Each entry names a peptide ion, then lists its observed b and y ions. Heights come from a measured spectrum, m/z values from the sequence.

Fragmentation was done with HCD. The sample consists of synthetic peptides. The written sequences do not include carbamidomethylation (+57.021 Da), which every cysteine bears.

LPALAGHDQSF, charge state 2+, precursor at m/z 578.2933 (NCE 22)
166.0863	22	y1
211.1441	13	b2
253.1183	20	y2
282.1812	15	b3
381.1768	2	y3
395.2653	11	b4
452.2378	25	b9^2
466.3024	9	b5
473.2249	4	y9^2
495.7538	43	b10^2
521.7513	100	y10^2
660.3828	3	b7
690.2842	16	y6
761.3213	24	y7
775.4097	6	b8
874.4053	14	y8
903.4683	16	b9
945.4424	26	y9
990.5003	16	b10
1042.4952	12	y10

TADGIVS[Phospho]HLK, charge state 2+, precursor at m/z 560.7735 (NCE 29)
147.1128	26	y1
173.0921	100	b2
260.1969	9	y2
288.1190	31	b3
345.1405	22	b4
397.2558	6	y3
417.2177	10	y7^2
458.2245	11	b5
474.7311	17	y8^2
564.2542	16	y4
663.3226	19	y5
776.4066	8	y6
833.4281	32	y7
948.4550	53	y8
1019.4921	7	y9

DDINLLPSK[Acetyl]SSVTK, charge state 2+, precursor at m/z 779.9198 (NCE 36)
147.1128	3	y1
231.0612	12	b2
248.1605	7	y2
344.1452	25	b3
347.2289	2	y3
434.2609	9	y4
438.2453	4	y8^2
458.1881	32	b4
521.2930	14	y5
571.2722	25	b5
684.3563	2	b6
691.3985	6	y6
778.4305	9	y7
875.4833	100	y8
988.5673	22	y9
1101.6514	4	y10
1215.6943	3	y11

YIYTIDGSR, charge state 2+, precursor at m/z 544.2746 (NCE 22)
277.1547	48	b2
319.1725	5	y3
406.2009	12	y7^2
434.1994	12	y4
440.2180	6	b3
462.7429	1	y8^2
541.2657	4	b4
547.2834	12	y5
648.3311	23	y6
811.3945	100	y7
924.4785	3	y8

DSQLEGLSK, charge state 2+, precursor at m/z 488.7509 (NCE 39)
147.1128	89	y1
203.0663	19	b2
234.1448	100	y2
331.1248	10	b3
347.2289	16	y3
404.2504	65	y4
533.2930	50	y5
646.3770	52	y6
774.4356	7	y7

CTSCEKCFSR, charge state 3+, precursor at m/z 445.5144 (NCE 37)
175.1190	49	y1
262.0856	16	b2
262.1510	34	y2
349.1176	4	b3
349.1761	7	y5^2
409.2194	59	y3
493.7128	25	y7^2
537.2288	27	y8^2
569.2501	100	y4
587.7526	6	y9^2
697.3450	48	y5
826.3876	36	y6
986.4183	10	y7

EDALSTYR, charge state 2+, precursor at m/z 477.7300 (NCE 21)
175.1190	2	y1
245.0768	8	b2
316.1139	11	b3
320.1767	4	y5^2
338.1823	7	y2
355.6952	2	y6^2
429.1980	3	b4
439.2299	22	y3
526.2620	100	y4
639.3461	17	y5
710.3832	17	y6
825.4101	2	y7

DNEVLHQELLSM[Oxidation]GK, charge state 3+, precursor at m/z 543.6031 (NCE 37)
147.1128	16	y1
204.1343	56	y2
230.0771	79	b2
276.1465	2	y5^2
351.1697	34	y3
359.1198	34	b3
438.2017	100	y4
458.1881	3	b4
461.2391	11	y8^2
529.7686	82	y9^2
551.2858	61	y5
586.3106	29	y10^2
635.8448	11	y11^2
664.3698	28	y6
700.3661	10	y12^2
793.4124	30	y7
836.3897	3	b7
921.4710	42	y8
965.4323	6	b8
1058.5299	12	y9

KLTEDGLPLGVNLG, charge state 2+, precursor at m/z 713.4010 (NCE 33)
189.1234	28	y2
242.1863	7	b2
303.1663	16	y3
343.2340	4	b3
379.2082	2	b7^2
402.2347	2	y4
427.7346	19	b8^2
472.2766	4	b4
484.2766	5	b9^2
512.7873	16	b10^2
562.3215	4	b11^2
572.3402	2	y6
587.3035	11	b5
619.3430	3	b12^2
644.3250	6	b6
669.3930	27	y7
675.8850	16	b13^2
757.4091	100	b7
854.4618	7	b8
967.5459	25	b9
1024.5674	57	b10
1123.6357	27	b11
1237.6787	21	b12